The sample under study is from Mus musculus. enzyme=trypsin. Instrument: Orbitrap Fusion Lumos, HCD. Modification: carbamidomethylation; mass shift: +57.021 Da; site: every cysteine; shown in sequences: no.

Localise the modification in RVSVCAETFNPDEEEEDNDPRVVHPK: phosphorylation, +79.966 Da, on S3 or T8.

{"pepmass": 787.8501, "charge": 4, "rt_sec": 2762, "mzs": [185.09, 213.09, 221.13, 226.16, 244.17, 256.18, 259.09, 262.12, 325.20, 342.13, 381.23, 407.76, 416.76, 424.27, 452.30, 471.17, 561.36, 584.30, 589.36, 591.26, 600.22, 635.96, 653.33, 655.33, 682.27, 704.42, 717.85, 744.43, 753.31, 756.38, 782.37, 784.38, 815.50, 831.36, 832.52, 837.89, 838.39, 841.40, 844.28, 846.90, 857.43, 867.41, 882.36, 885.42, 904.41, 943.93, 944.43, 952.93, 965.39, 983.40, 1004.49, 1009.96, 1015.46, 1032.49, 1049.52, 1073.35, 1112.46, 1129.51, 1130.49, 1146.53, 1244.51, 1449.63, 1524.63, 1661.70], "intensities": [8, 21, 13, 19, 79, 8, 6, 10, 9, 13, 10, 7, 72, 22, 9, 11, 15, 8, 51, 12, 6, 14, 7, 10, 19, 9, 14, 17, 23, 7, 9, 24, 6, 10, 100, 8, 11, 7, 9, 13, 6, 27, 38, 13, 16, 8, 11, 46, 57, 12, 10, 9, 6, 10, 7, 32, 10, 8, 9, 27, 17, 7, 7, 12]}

Site: S3. Peptide: RVS(+79.97)VCAETFNPDEEEEDNDPRVVHPK. Checked against b5 at 682.27, b6 at 753.31 and b7 at 882.36: S3 fits, no fit for T8.

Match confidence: 99%
Fragment ions: y2 at 244.17 | y3 at 381.23 | y7 at 832.52 | y7(2+) at 416.76 | y11(2+) at 653.33 | y12(2+) at 717.85 | y13(2+) at 782.37 | y14(2+) at 846.90 | y15(2+) at 904.41 | y16(2+) at 952.93 | y17(2+) at 1009.96 | b2 at 256.18 | b5 at 682.27 | b6 at 753.31 | b7 at 882.36 | b8 at 983.40 | b10 at 1244.51 | y2-H2O at 226.16 | y7-NH3 at 815.50 | y14-H2O(2+) at 837.89 | y14-NH3(2+) at 838.39 | y16-H2O(2+) at 943.93 | y16-NH3(2+) at 944.43 | b3-H3PO4 at 325.20 | b4-H3PO4 at 424.27 | b5-H3PO4 at 584.30 | b6-H3PO4 at 655.33 | b7-H3PO4 at 784.38 | b8-H3PO4 at 885.42 | b8-H2O at 965.39 | b9-H3PO4 at 1032.49 | b9-H2O at 1112.46 | b10-H3PO4 at 1146.53 | int(PD-CO) at 185.09 | int(PD) at 213.09 | int(EE) at 259.09 | int(FN) at 262.12 | int(PDE) at 342.13 | int(PRVV) at 452.30 | int(PDEE) at 471.17 | int(PRVVH) at 589.36 | int(PDEEE) at 600.22